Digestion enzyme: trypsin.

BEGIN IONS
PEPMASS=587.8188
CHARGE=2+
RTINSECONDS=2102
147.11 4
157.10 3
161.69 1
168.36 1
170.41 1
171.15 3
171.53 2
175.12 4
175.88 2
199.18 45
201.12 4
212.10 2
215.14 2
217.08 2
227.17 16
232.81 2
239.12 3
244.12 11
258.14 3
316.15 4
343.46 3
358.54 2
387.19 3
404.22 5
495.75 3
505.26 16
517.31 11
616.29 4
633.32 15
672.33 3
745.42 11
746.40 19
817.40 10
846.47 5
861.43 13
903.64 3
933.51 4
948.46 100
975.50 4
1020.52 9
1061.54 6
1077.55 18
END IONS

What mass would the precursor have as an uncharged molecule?
A neutral mass of 1173.623 Da follows from (m/z − 1.00728) × 2.

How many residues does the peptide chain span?
It contains 10 residues.

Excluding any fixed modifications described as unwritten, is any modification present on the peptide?
None.

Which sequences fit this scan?
* LLSDIQTQEK | almost certain

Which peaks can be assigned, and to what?
147.11 -> y1 | 199.18 -> a2 | 201.12 -> internal LS | 227.17 -> b2 | 258.14 -> y2-H2O | 316.15 -> internal LSD | 387.19 -> y3-NH3 | 505.26 -> y4 | 616.29 -> y5-NH3 | 633.32 -> y5 | 746.40 -> y6 | 861.43 -> y7 | 948.46 -> y8 | 1061.54 -> y9

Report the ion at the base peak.
The peak at m/z 948.46 is the ion y8, which here means the last 8 residues (SDIQTQEK), charge 1+.

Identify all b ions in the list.
b2.